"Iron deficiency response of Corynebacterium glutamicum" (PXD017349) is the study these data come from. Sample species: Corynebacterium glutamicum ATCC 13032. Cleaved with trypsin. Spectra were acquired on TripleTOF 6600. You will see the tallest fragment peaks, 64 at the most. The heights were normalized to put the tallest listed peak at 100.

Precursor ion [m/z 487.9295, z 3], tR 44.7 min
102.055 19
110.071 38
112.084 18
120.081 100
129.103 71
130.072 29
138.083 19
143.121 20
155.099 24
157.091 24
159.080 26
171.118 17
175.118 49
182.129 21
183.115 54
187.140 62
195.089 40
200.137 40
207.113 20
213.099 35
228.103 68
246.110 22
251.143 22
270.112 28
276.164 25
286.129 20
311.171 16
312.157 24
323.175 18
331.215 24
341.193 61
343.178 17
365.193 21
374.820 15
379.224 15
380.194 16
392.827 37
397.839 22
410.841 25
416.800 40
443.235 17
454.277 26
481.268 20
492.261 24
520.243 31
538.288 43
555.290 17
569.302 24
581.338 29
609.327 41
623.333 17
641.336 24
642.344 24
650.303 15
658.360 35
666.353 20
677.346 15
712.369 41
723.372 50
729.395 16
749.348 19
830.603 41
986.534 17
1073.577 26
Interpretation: AGLFSSAVAPTERR (0.90)
Molecular formula: C63H104N20O20
Precursor error: -4.7 ppm
Matched intensity: 19%
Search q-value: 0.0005
Organism: Corynebacterium glutamicum
Precursor neutral mass: 1460.767 Da
Peak labels:
175.12,y1
331.22,y2
658.36,y5
729.40,y6
986.53,y9
1073.58,y10
443.24,y3-17
641.34,y5-17
712.37,y6-17
102.06,imm. E
120.08,imm. F
Probably co-isolated: QVTIGGAIGPDIHGK, 3+, precursor 488.27. Ions: y3 341.19, y4 454.28, y5 569.30, y6 666.35, y7 723.37